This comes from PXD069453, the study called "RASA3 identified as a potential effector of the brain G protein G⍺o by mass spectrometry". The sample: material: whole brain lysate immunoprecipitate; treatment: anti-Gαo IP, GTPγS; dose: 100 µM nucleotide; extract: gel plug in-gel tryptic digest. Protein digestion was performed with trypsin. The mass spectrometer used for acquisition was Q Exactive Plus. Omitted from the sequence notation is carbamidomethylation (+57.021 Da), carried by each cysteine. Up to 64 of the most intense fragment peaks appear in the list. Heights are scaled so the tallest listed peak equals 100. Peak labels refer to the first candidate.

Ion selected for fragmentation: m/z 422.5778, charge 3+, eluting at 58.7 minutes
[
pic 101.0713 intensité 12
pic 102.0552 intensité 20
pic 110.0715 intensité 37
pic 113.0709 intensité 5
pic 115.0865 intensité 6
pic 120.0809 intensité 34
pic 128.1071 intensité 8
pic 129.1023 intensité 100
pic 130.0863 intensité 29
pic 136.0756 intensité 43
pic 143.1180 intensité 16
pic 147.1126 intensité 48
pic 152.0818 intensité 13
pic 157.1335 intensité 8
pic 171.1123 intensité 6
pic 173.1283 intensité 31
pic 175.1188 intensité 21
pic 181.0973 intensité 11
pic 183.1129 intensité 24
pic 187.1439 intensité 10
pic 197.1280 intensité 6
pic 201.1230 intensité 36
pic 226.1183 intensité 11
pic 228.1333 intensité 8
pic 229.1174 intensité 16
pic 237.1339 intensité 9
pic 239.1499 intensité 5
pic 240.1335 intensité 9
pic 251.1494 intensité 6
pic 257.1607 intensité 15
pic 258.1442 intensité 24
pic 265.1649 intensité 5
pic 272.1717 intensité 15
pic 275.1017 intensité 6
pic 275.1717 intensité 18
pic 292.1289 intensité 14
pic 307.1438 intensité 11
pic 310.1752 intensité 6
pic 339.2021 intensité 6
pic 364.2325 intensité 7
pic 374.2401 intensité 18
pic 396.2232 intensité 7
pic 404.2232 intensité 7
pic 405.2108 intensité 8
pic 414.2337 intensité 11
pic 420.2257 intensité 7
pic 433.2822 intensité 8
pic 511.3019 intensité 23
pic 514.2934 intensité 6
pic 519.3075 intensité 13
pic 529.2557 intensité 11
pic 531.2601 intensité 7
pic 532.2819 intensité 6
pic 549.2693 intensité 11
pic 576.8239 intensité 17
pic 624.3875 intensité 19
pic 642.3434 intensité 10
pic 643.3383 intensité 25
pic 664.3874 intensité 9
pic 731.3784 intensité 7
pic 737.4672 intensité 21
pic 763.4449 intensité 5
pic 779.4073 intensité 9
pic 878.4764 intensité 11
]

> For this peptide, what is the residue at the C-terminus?
K = lysine.

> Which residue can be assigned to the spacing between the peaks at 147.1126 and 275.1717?
The distance between the peaks is 128.0591, which fits the residue mass of glutamine (Q), 128.0586.

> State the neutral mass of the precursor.
It comes to 1264.712 Da, via (m/z − 1.00728) × 3.

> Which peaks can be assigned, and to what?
{"147.1126": "y1 +K", "275.1717": "y2 +Q", "374.2401": "y3 +V", "511.3019": "y4 +H", "624.3875": "y5 +I", "737.4672": "y6 +L", "433.2822": "y7^2 +K", "519.3075": "y9^2 +GD", "576.8239": "y10^2 +D", "229.1174": "b2 +LD", "529.2557": "b5 +GDK", "642.3434": "b6 +L", "129.1023": "y1-H2O", "130.0863": "y1-NH3", "257.1607": "y2-H2O", "201.1230": "a2", "258.1442": "a3", "364.2325": "int(LIH)", "414.2337": "int(GDKL)", "101.0713": "Q immonium", "110.0715": "H immonium"}

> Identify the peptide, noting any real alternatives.
LDGDKLIHVQK
Confidence: 0.99

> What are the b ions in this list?
b2, b5 and b6.

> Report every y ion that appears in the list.
y1, y2, y3, y4, y5, y6, y7, y9 and y10.